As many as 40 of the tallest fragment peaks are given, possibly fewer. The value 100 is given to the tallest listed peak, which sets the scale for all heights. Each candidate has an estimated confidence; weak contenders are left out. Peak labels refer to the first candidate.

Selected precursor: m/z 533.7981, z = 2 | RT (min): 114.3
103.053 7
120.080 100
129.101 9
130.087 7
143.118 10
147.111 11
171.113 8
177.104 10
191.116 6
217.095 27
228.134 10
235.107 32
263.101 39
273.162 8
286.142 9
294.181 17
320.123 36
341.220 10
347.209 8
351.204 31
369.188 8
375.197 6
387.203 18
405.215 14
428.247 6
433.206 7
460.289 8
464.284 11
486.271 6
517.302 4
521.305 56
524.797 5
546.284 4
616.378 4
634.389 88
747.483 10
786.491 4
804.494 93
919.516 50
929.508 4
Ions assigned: {"y1+ +K": 147.111, "y2+ +F": 294.181, "y3+ +G": 351.204, "y4+ +L": 464.284, "y5+ +G": 521.305, "y6+ +L": 634.389, "y8+ +GI": 804.494, "y9+ +D": 919.516, "b2+ +FD": 263.101, "b3+ +G": 320.123, "b4+ +I": 433.206, "b5+ +L": 546.284, "y1-H2O+": 129.101, "y1-NH3+": 130.087, "a2+": 235.107, "precursor-H2O++": 524.797, "int. GI-CO": 143.118, "int. GI": 171.113, "int. GLG": 228.134, "immonium F": 120.080}
Peptide call: FDGILGLGFK, 0.99
Theoretical neutral mass: 1065.5859 Da
Precursor mass error: -4.0 ppm
Share of listed intensity explained: 78%
Cleavages seen: 9 of 9
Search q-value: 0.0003
Measured neutral mass: 1065.582 Da
Residues the ladder does not order: none

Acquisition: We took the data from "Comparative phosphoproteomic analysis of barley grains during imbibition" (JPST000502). Experimental condition: organism: Hordeum vulgare; strain: Golden Promise; material: embryo; extract: phosphopeptide enrichment (HAMMOC, titania). The protease used was trypsin. These spectra were measured on TripleTOF 5600.